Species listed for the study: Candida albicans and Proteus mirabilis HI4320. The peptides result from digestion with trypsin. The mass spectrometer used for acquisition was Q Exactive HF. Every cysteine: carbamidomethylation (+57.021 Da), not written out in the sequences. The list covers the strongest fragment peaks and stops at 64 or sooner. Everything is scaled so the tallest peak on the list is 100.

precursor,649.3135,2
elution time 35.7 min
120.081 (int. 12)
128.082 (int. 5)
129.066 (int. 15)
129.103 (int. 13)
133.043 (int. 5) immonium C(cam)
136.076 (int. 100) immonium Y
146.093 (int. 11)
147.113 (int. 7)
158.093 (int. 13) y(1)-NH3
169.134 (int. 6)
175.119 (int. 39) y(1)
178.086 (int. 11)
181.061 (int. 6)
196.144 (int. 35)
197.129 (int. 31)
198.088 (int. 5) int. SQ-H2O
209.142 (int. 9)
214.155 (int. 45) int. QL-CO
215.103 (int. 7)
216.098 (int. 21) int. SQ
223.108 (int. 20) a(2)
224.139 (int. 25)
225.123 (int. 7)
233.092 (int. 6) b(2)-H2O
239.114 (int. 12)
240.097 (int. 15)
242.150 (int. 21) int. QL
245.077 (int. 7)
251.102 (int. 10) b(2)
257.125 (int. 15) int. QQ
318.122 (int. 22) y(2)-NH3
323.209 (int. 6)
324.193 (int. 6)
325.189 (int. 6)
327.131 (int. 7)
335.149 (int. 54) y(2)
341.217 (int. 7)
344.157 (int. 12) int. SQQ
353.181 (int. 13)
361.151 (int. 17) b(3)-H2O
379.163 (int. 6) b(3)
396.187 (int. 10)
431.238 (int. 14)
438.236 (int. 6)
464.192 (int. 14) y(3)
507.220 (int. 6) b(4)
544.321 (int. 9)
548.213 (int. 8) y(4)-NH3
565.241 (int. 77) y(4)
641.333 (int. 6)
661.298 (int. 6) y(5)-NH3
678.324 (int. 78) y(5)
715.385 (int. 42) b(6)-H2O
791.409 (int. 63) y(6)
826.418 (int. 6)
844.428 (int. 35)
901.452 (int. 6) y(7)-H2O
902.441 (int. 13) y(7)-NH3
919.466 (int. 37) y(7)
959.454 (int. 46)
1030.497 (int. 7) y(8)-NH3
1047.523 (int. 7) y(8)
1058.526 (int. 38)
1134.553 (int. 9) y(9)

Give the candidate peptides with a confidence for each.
{"YSQQLITECR": "near certain"}

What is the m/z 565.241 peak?
m/z 565.241 = y(4); the last 4 residues (TECR), charge 1+.

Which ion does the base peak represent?
m/z 136.076 is labelled immonium Y, which refers to the immonium ion of tyrosine.

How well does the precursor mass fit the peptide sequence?
-0.6 ppm, based on a calculated m/z of 649.3139.

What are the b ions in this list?
b2, b3 and b4.